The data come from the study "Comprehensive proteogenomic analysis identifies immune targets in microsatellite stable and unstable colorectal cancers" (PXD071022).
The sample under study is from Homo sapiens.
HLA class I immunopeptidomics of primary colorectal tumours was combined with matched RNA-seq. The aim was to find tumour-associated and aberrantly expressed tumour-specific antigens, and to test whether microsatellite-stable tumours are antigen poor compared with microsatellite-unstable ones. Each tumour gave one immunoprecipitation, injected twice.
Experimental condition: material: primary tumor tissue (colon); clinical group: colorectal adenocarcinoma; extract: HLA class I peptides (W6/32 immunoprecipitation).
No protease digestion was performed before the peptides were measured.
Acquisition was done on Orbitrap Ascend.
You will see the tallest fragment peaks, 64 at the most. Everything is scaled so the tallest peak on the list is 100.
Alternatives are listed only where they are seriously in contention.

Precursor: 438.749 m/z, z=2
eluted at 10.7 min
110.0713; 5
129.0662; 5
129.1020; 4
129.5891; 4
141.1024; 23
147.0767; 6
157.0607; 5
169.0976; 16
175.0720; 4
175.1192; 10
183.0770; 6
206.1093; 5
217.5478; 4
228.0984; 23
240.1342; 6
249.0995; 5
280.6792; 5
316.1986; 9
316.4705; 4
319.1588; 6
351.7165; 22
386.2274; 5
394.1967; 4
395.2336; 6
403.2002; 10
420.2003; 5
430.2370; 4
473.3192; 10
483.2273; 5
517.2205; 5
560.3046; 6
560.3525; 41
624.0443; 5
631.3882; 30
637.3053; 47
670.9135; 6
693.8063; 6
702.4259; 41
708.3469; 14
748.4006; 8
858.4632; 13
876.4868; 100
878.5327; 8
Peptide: SSAASGIKR
Probability: 0.99
Modified residues: none | Formula: C35H65N13O13 | Calculated mass: 875.4825 Da | Share of listed intensity explained: 58% | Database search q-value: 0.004 | Organism: Homo sapiens
Interpreted peaks: y1+ (175.1192) | y4+ (473.3192) | y5+ (560.3525) | y5++ (280.6792) | y6+ (631.3882) | y6++ (316.1986) | y7+ (702.4259) | y7++ (351.7165) | y8++ (395.2336) | b2+ (175.0720) | y8-H2O++ (386.2274) | b2-H2O+ (157.0607) | b3-H2O+ (228.0984) | a2+ (147.0767) | precursor-NH3++ (430.2370) | precursor+ (876.4868)